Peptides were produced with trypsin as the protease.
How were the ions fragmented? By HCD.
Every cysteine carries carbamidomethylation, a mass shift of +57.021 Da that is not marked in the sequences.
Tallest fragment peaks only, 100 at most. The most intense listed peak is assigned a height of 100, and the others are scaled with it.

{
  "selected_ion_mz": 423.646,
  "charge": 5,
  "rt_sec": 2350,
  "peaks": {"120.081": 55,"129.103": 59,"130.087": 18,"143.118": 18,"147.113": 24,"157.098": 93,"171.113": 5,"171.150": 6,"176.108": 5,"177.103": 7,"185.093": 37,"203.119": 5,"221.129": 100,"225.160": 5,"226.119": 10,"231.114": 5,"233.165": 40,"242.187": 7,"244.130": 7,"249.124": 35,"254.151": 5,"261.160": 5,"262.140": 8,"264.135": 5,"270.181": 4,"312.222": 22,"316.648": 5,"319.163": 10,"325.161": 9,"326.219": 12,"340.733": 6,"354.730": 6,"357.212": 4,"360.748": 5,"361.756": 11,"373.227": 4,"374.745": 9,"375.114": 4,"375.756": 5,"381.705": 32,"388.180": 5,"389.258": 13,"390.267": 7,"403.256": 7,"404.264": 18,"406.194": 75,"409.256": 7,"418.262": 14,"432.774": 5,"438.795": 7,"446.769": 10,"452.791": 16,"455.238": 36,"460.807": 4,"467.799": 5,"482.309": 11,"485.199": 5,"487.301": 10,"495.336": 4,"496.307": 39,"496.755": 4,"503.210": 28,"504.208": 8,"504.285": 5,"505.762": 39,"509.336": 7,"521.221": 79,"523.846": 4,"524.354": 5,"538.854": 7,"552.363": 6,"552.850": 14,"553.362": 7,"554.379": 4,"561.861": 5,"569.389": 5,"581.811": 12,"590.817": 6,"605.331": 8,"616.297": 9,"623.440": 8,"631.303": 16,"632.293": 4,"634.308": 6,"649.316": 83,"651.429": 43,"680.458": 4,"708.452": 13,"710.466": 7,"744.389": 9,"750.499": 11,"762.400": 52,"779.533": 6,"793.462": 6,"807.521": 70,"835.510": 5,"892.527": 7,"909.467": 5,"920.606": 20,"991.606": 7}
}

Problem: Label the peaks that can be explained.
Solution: 147.113 [y1 +K], 262.140 [y2 +D], 319.163 [y3 +G], 406.194 [y4 +S], 521.221 [y5 +D], 649.316 [y6 +K], 325.161 [y6²⁺], 762.400 [y7 +I], 381.705 [y7²⁺], 909.467 [y8 +F], 455.238 [y8²⁺], 505.762 [y9²⁺ +T], 590.817 [y11²⁺ +GI], 185.093 [b2 +SP], 835.510 [b8], 418.262 [b8²⁺], 467.799 [b9²⁺ +V], 991.606 [b10 +G], 496.307 [b10²⁺], 552.850 [b11²⁺ +I], 129.103 [y1-H2O], 130.087 [y1-NH3], 244.130 [y2-H2O], 388.180 [y4-H2O], 503.210 [y5-H2O], 631.303 [y6-H2O], 632.293 [y6-NH3], 316.648 [y6-NH3²⁺], 744.389 [y7-H2O], 496.755 [y9-H2O²⁺], 581.811 [y11-H2O²⁺], 264.135 [b3-H2O], 409.256 [b8-H2O²⁺], 487.301 [b10-H2O²⁺], 157.098 [a2], 254.151 [a3], 807.521 [a8], 143.118 [GL-CO internal], 171.113 [GL internal], 221.129 [TF-CO internal], 231.114 [TF-H2O internal], 233.165 [FI-CO internal], 242.187 [IK internal], 249.124 [TF internal], 261.160 [FI internal], 270.181 [GLV internal], 357.212 [IKD internal], 375.114 [DSGD internal], 389.258 [FIK internal], 504.285 [FIKD internal], 552.363 [PKRGL internal], 651.429 [PKRGLV internal], 120.081 [immonium F]

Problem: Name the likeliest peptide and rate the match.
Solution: SPPKRGLVVGITFIKDSGDK (confidence 99%)

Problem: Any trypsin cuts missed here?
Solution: Total missed: 3 (after K4, R5 and K15).